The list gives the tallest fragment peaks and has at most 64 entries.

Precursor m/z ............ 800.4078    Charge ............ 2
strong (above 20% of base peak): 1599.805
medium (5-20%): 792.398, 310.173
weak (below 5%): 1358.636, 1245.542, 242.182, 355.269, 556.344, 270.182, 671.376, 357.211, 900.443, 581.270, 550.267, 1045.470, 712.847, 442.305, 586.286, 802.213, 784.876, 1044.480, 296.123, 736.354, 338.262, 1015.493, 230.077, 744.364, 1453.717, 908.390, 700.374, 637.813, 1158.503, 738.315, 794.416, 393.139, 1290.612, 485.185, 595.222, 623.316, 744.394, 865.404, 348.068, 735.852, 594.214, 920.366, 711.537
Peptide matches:
1. LKISNDNDNYLYK - 0.99
Mods: none; Calculated monoisotopic mass: 1598.7940 Da; Share of listed intensity explained: 74%; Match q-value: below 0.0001; Protein: Outer membrane receptor for ferrienterochelin and colicins (SAMN05444388_103236, A0A1M5KW87); Species: Flavobacterium johnsoniae; Measured neutral mass: 1598.801 Da
Assignments:
1599.805	precursor
310.173	y2
1358.636	y11
1245.542	y10
242.182	b2
355.269	b3
556.344	b5
671.376	b6
900.443	b8
442.305	b4
1044.480	y8
1453.717	b12
700.374	y5
1158.503	y9
1290.612	b11

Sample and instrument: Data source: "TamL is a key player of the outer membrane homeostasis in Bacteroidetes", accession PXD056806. The sample was sourced from Flavobacterium johnsoniae. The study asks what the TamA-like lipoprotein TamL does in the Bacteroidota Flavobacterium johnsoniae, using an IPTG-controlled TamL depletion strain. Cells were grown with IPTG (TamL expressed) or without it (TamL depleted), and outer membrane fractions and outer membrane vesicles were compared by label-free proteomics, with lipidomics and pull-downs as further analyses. Protease: trypsin. These spectra were measured on timsTOF Pro.